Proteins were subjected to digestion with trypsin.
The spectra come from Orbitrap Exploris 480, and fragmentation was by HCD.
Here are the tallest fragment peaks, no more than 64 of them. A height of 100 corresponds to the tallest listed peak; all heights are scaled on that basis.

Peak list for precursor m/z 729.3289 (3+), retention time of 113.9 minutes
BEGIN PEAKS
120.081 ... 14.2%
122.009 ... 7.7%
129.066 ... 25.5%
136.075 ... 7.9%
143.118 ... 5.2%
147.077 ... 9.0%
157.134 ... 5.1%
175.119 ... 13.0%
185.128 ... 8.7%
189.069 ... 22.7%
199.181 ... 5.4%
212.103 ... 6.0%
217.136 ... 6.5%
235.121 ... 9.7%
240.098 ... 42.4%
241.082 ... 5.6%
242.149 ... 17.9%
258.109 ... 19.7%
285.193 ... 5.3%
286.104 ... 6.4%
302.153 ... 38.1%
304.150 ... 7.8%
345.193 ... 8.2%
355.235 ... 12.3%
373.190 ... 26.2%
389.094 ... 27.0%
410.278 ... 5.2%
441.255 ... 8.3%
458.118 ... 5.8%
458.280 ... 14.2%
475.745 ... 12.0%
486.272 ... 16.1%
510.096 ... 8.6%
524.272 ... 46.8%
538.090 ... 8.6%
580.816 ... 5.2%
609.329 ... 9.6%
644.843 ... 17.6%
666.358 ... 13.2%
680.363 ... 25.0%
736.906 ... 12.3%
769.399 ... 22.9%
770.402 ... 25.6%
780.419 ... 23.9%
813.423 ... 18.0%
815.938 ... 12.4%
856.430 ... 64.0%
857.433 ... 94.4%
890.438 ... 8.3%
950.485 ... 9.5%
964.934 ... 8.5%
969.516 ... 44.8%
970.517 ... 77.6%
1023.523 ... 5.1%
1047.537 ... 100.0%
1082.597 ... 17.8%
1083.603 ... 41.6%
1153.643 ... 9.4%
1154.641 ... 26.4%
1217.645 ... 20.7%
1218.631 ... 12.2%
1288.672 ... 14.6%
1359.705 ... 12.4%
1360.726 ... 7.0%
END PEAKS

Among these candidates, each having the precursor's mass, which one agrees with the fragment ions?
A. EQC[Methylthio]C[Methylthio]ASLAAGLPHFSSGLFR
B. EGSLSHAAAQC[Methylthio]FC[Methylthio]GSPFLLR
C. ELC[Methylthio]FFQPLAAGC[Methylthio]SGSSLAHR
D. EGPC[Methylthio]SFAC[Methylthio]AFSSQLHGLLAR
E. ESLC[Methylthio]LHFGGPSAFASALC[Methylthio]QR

A, which is EQC[Methylthio]C[Methylthio]ASLAAGLPHFSSGLFR.

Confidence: firm
Peak annotations:
- 120.081: Imm-F
- 129.066: AG internal
- 157.134: LA-CO internal
- 175.119: y1
- 185.128: LA internal
- 235.121: PH internal
- 240.098: b2-H2O
- 241.082: b2-NH3
- 242.149: AGL internal
- 258.109: b2
- 389.094: b3-H2O
- 475.745: y8++
- 524.272: y9++
- 538.090: b4-H2O
- 580.816: y10++
- 609.329: y11++
- 644.843: y12++
- 666.358: y6
- 680.363: y13++
- 736.906: y14++
- 780.419: y15++
- 813.423: y7
- 815.938: y16++
- 890.438: y17++
- 950.485: y8
- 964.934: y18++
- 1047.537: y9
- 1217.645: y11
- 1288.672: y12
- 1359.705: y13